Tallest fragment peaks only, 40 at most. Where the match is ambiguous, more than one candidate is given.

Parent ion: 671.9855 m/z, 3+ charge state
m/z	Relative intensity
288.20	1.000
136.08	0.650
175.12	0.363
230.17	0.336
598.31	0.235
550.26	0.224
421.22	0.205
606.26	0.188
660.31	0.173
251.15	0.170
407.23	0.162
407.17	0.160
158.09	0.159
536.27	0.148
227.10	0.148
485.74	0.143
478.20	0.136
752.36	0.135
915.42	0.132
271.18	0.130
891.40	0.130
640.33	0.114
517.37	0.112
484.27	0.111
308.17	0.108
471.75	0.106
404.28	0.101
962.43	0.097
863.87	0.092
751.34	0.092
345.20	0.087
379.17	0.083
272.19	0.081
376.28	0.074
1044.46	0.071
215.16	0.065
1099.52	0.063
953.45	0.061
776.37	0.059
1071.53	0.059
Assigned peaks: y1 175.12 | y2 288.20 | y6 752.36 | y7 915.42 | y8 1044.46 | b2(2+) 251.15 | b3(2+) 308.17 | b5(2+) 421.22 | b6(2+) 485.74 | b7 1099.52 | b7(2+) 550.26 | b9(2+) 660.31 | b12(2+) 863.87 | y1-NH3 158.09 | y2-NH3 271.18 | b2-NH3 484.27 | b3-NH3 598.31 | b6-NH3 953.45 | a7 1071.53 | internal PE 227.10 | imm(Y) 136.08 | cleaved tag 230.17
Proposed sequence: [+229.1629]-RDNPEEEYGYEDLR
Confidence: very strong
Modified residues: a TMT 6/10/11-plex tag on the N-terminus
Monoisotopic mass: 2012.9279 Da
Mass error: +3.4 ppm
Share of listed intensity explained: 70%
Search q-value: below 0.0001
Source protein: HBS1-like protein (Hbs1l, Q69ZS7)
Species: Mus musculus
Neutral mass: 2012.935 Da
Order taken from the database: R1-D2, P4-E5, Y10-D12

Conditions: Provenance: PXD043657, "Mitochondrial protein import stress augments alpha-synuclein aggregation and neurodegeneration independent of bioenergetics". The sample derives from Mus musculus. The protease used was trypsin. Instrument of acquisition: Orbitrap Fusion Lumos.